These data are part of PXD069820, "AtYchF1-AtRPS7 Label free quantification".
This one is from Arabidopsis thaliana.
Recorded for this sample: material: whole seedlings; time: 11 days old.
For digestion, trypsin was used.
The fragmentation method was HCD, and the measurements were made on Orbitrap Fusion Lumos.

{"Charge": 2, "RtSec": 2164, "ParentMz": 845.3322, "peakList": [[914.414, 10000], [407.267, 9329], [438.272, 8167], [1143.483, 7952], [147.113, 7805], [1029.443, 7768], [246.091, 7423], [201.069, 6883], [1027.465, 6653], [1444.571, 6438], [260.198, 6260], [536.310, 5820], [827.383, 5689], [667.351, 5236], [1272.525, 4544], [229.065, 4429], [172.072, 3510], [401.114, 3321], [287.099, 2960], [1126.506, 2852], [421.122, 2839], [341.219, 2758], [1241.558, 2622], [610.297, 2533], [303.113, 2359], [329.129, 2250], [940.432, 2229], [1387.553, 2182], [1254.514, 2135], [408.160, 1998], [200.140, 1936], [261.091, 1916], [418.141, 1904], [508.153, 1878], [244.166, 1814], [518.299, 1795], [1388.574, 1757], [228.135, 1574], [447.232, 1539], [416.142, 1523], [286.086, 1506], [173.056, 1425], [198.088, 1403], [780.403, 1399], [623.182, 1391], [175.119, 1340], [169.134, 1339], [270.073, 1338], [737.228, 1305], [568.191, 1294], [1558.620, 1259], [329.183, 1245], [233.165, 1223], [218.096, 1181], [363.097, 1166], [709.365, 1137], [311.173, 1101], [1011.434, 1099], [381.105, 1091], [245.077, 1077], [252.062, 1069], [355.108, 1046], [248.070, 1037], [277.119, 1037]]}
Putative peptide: MNGDENDSC[Carbamidomethyl]MEFLK, high
Mods: carbamidomethylation on C9; Elemental formula: C67H104N18O27S3; Error: +1.1 ppm; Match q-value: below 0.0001; Measured neutral mass: 1688.650 Da; Residues the ladder does not order: none
Ion assignments: {"y1": 147.113, "NG internal": 172.072, "GD internal": 173.056, "a2": 218.096, "b2-NH3": 229.065, "DE internal": 245.077, "b2": 246.091, "SC[Carbamidomethyl] internal": 248.070, "y2": 260.198, "ME internal": 261.091, "EF internal": 277.119, "b3-NH3": 286.086, "NGD internal": 287.099, "b3": 303.113, "DSC[Carbamidomethyl] internal": 363.097, "b4-NH3": 401.114, "y3": 407.267, "MEF internal": 408.160, "NGDE internal": 416.142, "b4": 418.141, "C[Carbamidomethyl]ME internal": 421.122, "SC[Carbamidomethyl]ME internal": 508.153, "y4-H2O": 518.299, "y4": 536.310, "C[Carbamidomethyl]MEF internal": 568.191, "y5": 667.351, "y6": 827.383, "y7": 914.414, "y8-H2O": 1011.434, "y8": 1029.443, "y9": 1143.483, "y10-H2O": 1254.514, "y10": 1272.525, "y11": 1387.553, "y12": 1444.571, "y13": 1558.620}